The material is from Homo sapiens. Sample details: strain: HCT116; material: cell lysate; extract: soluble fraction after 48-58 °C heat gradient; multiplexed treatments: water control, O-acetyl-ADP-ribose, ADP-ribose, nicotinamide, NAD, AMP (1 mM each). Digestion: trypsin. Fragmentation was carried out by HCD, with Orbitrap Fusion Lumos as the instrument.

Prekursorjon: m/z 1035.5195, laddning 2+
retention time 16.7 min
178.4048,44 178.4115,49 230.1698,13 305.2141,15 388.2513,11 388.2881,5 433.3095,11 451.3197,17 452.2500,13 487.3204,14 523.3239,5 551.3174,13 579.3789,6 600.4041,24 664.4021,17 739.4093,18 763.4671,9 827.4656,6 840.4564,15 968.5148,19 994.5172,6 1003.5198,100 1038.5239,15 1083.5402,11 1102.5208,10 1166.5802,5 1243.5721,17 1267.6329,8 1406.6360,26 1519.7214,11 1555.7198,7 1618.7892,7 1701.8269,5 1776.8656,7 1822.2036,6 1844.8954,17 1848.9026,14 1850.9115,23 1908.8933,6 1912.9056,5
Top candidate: (tmtpro)-M(ox)VIYC(cam)DQTC(cam)QK(tmtpro) (high)
Modified residues: a TMTpro tag on the N-terminus, oxidation on M1, carbamidomethylation on C5, carbamidomethylation on C9 and a TMTpro tag on K11
Monoisotopic mass: 2069.0241 Da
Source protein: Ankyrin repeat and MYND domain-containing protein 2 (ANKMY2, Q8IV38)
Position in protein: 337-347
Taxon: Homo sapiens
Ion assignments: {"305.2141": "cleaved tag", "433.3095": "y1-H2O", "451.3197": "y1", "452.2500": "b1", "487.3204": "b2-CH4SO", "523.3239": "a2", "551.3174": "b2", "579.3789": "y2", "600.4041": "b3-CH4SO", "664.4021": "b3", "739.4093": "y3", "763.4671": "b4-CH4SO", "827.4656": "b4", "840.4564": "y4", "968.5148": "y5", "1003.5198": "precursor-CH4SO++", "1038.5239": "b6-CH4SO", "1083.5402": "y6", "1102.5208": "b6", "1166.5802": "b7-CH4SO", "1243.5721": "y7", "1267.6329": "b8-CH4SO", "1406.6360": "y8", "1519.7214": "y9", "1555.7198": "b10-CH4SO", "1618.7892": "y10"}